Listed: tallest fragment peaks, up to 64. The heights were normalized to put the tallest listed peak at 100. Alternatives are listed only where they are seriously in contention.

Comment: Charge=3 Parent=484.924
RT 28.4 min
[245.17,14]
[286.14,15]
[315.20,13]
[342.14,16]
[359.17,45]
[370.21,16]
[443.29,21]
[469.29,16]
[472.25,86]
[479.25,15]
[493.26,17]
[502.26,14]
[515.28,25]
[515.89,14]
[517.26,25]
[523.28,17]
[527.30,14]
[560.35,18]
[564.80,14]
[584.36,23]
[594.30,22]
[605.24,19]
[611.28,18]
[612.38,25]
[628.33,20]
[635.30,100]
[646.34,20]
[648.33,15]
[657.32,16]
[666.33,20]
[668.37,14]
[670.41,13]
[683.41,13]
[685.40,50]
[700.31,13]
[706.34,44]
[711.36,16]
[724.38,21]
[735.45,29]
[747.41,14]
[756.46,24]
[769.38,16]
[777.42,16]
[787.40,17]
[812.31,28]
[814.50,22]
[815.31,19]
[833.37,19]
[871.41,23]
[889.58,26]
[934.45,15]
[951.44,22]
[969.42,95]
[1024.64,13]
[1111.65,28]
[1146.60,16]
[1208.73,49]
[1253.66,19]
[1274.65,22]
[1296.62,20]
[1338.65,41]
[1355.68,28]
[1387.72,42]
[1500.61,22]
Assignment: RSDLYAVEM(ox)KKP - 0.90
Chemical formula: C63H105N17O20S | Monoisotopic mass: 1451.7443 Da | Matched intensity: 26% | Bonds covered: 7 of 11 | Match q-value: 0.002 | Source protein: Omega-amidase NIT2 (NIT2, Q9NQR4) | Location: 265-276 | Taxon: Homo sapiens | Neutral mass: 1451.750 Da
Peak labels:
635.30 → b5
472.25 → b4
359.17 → b3
706.34 → b6
1296.62 → y11
787.40 → b7-H2O
342.14 → b3-NH3
479.25 → prec-NH3^3
648.33 → y5
934.45 → b8
502.26 → y4-NH3
747.41 → y6
683.41 → y6-CH4SO

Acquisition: The sample derives from Homo sapiens. Sample conditions: material: esophageal biopsy. Proteins were digested with trypsin. Source instrument: timsTOF Pro 2.